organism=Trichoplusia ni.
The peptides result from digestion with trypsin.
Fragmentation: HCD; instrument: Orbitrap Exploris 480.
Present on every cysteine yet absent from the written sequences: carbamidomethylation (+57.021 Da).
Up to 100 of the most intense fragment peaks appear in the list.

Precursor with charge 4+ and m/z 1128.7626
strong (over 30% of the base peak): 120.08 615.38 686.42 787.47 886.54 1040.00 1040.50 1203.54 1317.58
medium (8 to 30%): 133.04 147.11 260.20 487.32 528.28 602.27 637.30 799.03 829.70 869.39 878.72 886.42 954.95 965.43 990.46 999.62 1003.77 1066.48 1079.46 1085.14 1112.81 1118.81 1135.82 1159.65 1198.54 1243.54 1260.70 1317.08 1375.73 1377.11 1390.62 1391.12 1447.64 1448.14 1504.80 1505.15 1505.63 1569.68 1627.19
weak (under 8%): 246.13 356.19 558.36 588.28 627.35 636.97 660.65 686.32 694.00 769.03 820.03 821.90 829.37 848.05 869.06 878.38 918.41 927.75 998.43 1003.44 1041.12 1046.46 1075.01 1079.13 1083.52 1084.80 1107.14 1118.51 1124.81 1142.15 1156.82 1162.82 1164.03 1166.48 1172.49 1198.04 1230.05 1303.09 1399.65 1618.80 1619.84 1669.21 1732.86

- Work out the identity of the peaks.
  120.08: imm(F) | 133.04: imm(C(cam)) | 147.11: y1 | 260.20: y2 | 356.19: internal-GANI | 487.32: y4 | 558.36: y5 | 602.27: b9²⁺ | 615.38: y6 | 636.97: b16³⁺ | 637.30: b16³⁺ M+1 | 660.65: b17³⁺ | 686.32: b11²⁺ | 686.42: y7 | 787.47: y8 | 821.90: b14²⁺ | 829.37: b21³⁺ | 829.70: b21³⁺ M+1 | 878.38: b22³⁺ | 878.72: b22³⁺ M+1 | 886.42: b15²⁺ | 886.54: y9 | 954.95: b16²⁺ | 965.43: b7 | 990.46: b17²⁺ | 999.62: y10 | 1003.44: b25³⁺ | 1003.77: b25³⁺ M+1 | 1040.00: b18²⁺ | 1040.50: b18²⁺ M+1 | 1046.46: b26³⁺ | 1066.48: b8 | 1075.01: b19-NH3²⁺ | 1083.52: b19²⁺ | 1084.80: b27³⁺ | 1085.14: b27³⁺ M+1 | 1159.65: y11 | 1203.54: b9 | 1243.54: b21²⁺ | 1260.70: y12 | 1317.08: b22²⁺ | 1317.58: b22²⁺ M+1 | 1375.73: y13 | 1390.62: b23²⁺ | 1391.12: b23²⁺ M+1 | 1447.64: b24²⁺ | 1448.14: b24²⁺ M+1 | 1618.80: y15 | 1732.86: y16

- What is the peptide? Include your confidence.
  [Acetyl]-MFSICRQTHPATGIEHAVSCCFFNNEDTCLVTAGANIIK [90%]

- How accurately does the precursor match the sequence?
  m/z (calc) = 1128.7720; error = -8.3 ppm.

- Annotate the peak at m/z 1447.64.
  m/z 1447.64 is due to b24²⁺, that is, the first 24 residues (MFSICRQTHPATGIEHAVSCCFFN), charge 2+.

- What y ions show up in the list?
  y1, y2, y4, y5, y6, y7, y8, y9, y10, y11, y12, y13, y15 and y16.

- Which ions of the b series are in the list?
  b7, b8, b9, b11, b14, b15, b16, b17, b18, b19, b21, b22, b23, b24, b25, b26 and b27.